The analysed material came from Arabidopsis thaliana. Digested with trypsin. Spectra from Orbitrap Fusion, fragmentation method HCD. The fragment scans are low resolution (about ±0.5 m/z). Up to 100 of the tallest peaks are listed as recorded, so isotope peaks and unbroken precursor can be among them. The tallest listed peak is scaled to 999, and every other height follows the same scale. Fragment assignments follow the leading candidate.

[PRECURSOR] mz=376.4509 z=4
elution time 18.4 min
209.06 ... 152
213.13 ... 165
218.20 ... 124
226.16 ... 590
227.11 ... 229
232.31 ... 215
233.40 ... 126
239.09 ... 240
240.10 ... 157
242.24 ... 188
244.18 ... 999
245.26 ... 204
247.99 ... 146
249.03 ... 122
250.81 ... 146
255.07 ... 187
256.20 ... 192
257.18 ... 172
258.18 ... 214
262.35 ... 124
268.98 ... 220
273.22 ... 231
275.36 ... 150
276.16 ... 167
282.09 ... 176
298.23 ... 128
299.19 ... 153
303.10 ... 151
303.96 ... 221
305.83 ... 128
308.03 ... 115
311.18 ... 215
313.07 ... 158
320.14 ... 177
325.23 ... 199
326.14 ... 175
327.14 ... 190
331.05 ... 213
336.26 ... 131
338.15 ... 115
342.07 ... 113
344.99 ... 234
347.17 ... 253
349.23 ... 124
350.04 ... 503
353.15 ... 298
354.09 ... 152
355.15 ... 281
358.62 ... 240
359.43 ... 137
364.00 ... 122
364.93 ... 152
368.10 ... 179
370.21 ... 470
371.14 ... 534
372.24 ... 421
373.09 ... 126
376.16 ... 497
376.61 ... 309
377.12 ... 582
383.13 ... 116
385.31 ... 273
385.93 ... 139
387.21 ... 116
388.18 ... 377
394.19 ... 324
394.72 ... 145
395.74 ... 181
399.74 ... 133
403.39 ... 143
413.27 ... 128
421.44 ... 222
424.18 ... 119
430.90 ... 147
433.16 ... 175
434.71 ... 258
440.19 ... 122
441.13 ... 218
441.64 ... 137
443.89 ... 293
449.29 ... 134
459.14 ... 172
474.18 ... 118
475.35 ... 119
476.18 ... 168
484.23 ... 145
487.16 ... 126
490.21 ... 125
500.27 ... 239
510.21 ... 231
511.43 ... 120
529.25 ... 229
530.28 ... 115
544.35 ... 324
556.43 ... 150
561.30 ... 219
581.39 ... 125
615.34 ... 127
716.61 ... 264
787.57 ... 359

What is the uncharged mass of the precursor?
1501.774 Da. Working: subtract the proton mass 1.00728 from the m/z, then multiply by 4.

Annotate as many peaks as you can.
226.16: y2-H2O
244.18: y2
273.22: b3
350.04: b8-H2O++
370.21: b4-H2O
388.18: b4
394.19: b9++ or y7++
443.89: y8++
615.34: y5
716.61: y6
787.57: y7

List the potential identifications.
QGSDASAVATDKKPK
Match probability: 99%

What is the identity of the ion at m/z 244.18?
That's y2 at m/z 244.18, in other words the last 2 residues (PK), charge 1+.